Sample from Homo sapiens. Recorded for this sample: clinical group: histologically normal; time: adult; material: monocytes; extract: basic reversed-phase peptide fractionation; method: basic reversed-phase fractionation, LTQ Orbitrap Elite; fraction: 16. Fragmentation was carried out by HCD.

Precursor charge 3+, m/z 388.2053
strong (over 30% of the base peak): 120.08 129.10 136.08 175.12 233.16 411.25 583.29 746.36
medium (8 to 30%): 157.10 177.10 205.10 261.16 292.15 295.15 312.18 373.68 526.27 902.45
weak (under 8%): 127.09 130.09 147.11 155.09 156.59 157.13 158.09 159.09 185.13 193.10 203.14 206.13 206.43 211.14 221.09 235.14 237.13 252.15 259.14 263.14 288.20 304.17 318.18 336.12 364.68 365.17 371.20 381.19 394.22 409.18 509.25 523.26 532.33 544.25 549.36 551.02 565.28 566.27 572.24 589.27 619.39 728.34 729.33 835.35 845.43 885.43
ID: LFGVYGDVHR
ID confidence: 0.99
Chemical formula: C54H79N15O14 | Matched intensity: 91% | Backbone bonds with an ion: 8 of 9 | Organism: Homo sapiens | Neutral mass: 1161.594 Da
Fragment matches:
imm. F	120.08
internal GV-CO	129.10
imm. Y	136.08
y2++	156.59
internal GV	157.10
y1-NH3+	158.09
y1+	175.12
internal FG-CO	177.10
internal YG-CO	193.10
internal FG	205.10
y3++	206.13
internal YG	221.09
a2+	233.16
internal VY-CO	235.14
internal VH	237.13
b2+	261.16
internal VY	263.14
y5++	292.15
y2-NH3+	295.15
internal FGV	304.17
y2+	312.18
b3+	318.18
internal YGD	336.12
y6-H2O++	364.68
y6-NH3++	365.17
y6++	373.68
y3-NH3+	394.22
internal GDVH	409.18
y3+	411.25
y4-NH3+	509.25
y4+	526.27
y5-H2O+	565.28
y5-NH3+	566.27
y5+	583.29
y6-H2O+	728.34
y6-NH3+	729.33
y6+	746.36
y7+	845.43
y8-NH3+	885.43
y8+	902.45